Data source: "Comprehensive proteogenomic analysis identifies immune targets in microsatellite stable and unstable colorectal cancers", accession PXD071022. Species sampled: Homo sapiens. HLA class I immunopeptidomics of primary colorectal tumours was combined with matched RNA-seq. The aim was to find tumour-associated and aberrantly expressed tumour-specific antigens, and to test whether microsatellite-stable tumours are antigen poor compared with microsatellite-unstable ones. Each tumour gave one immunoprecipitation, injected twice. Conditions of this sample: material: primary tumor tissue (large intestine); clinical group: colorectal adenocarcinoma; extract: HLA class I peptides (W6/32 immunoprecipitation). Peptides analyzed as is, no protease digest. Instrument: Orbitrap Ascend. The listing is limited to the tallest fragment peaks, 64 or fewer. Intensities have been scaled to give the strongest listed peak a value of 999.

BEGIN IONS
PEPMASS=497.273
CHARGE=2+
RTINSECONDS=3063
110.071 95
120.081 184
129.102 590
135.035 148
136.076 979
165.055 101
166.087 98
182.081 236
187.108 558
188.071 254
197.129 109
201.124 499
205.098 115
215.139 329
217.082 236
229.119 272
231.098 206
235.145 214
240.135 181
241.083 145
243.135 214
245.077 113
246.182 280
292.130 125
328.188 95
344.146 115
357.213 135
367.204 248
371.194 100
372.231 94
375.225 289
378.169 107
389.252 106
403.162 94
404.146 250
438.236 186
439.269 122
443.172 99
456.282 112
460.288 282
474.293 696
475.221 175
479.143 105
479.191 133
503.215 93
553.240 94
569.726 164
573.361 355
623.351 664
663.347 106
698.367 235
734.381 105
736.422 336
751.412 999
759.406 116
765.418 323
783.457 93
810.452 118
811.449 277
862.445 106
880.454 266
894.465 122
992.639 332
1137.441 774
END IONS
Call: IEQYATRL 99%
Matched intensity: 28%
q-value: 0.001
Protein: Utrophin (UTRN, P46939)
Species: Homo sapiens
Neutral mass: 992.531 Da
What each peak is: [(389.252, "y3+"), (460.288, "y4+"), (623.351, "y5+"), (751.412, "y6+"), (880.454, "y7+"), (243.135, "b2+"), (371.194, "b3+"), (862.445, "b7+"), (734.381, "y6-NH3+"), (367.204, "y6-H2O++"), (215.139, "a2+"), (136.076, "immonium Y")]
Looks chimeric with: EEYVVEKV (2+, m/z 497.76): y2+ 246.182, y3+ 375.225, y4+ 474.293, y5+ 573.361, y6+ 736.422